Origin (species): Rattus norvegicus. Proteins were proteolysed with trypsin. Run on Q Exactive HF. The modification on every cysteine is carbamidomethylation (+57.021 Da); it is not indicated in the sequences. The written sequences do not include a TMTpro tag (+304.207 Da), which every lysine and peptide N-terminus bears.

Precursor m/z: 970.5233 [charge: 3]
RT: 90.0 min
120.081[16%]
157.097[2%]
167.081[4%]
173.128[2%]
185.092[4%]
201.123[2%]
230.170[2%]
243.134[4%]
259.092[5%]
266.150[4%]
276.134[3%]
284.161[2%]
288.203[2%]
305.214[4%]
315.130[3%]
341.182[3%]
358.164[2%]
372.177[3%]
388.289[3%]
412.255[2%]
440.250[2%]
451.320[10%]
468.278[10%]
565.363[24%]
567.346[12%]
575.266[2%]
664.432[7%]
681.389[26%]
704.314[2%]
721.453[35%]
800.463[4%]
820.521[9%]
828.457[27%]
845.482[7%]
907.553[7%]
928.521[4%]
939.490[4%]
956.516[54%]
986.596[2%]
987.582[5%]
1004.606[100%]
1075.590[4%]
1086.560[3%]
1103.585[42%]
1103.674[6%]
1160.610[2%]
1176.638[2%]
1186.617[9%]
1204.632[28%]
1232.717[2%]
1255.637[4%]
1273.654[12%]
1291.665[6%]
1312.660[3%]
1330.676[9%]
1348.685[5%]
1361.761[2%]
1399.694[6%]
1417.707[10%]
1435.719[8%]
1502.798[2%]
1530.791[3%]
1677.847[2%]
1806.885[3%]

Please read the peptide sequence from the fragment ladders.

Precursor m/z = 970.5233, charge = 3+, neutral mass = 2908.548 Da.

Beginning at water plus a proton (19.018), read the y ions from the C-terminus:
y1 451.320: +432.302 = K(+304.21)
y2 565.363: +114.043 = N
y3 664.432: +99.069 = V
y4 721.453: +57.021 = G
y5 820.521: +99.068 = V
y6 907.553: +87.032 = S
y7 1004.606: +97.053 = P
y8 1103.674: +99.068 = V
y9 1232.717: +129.043 = E
y10 1361.761: +129.044 = E
The whole peptide (MH+) lies 1547.79 above the last y ion, matching an unresolved gap

The b series is read from the N-terminus and starts from a proton (1.007):
b1 468.278: +467.271 = Y with the terminal +304.21
b2 567.346: +99.068 = V
b3 681.389: +114.043 = N
b4 828.457: +147.068 = F
b5 956.516: +128.059 = Q
b6 1103.585: +147.069 = F
b7 1204.632: +101.047 = T
b8 1291.665: +87.033 = S
b9 1348.685: +57.020 = G
b10 1435.719: +87.034 = S
b12 1677.847: +242.128 = maybe E + L/I; order not shown
b13 1806.885: +129.038 = E

b 1435.719 plus y 1361.761 differs from the neutral mass plus two protons by 113.08 = L/I

The peptide assignment is YVNFQFTSGSLEEVPSVGVNK, for which the calculated mass is 2908.547 Da. The ladders do not distinguish L from I.

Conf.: confident
Peak identities: imm(F) at 120.081; internal VG at 157.097; internal PS-H2O at 167.081; internal SL-CO at 173.128; internal PS at 185.092; internal SL at 201.123; internal LE at 243.134; internal EE at 259.092; internal VPS-H2O at 266.150; internal FQ at 276.134; internal VPS at 284.161; tag ion at 305.214; internal PSVG at 341.182; internal EEV at 358.164; internal LEE at 372.177; internal PSVGV at 440.250; y1 at 451.320; b1 at 468.278; y2 at 565.363; b2 at 567.346; y3 at 664.432; b3 at 681.389; y4 at 721.453; a4 at 800.463; y5 at 820.521; b4 at 828.457; y6 at 907.553; a5 at 928.521; b5-NH3 at 939.490; b5 at 956.516; y7-H2O at 986.596; y7-NH3 at 987.582; y7 at 1004.606; a6 at 1075.590; b6-NH3 at 1086.560; b6 at 1103.585; y8 at 1103.674; a7 at 1176.638; b7-H2O at 1186.617; b7 at 1204.632; y9 at 1232.717; b8-H2O at 1273.654; b8 at 1291.665; b9-H2O at 1330.676; b9 at 1348.685; y10 at 1361.761; b10-H2O at 1417.707; b10 at 1435.719; b11-H2O at 1530.791; b12 at 1677.847; b13 at 1806.885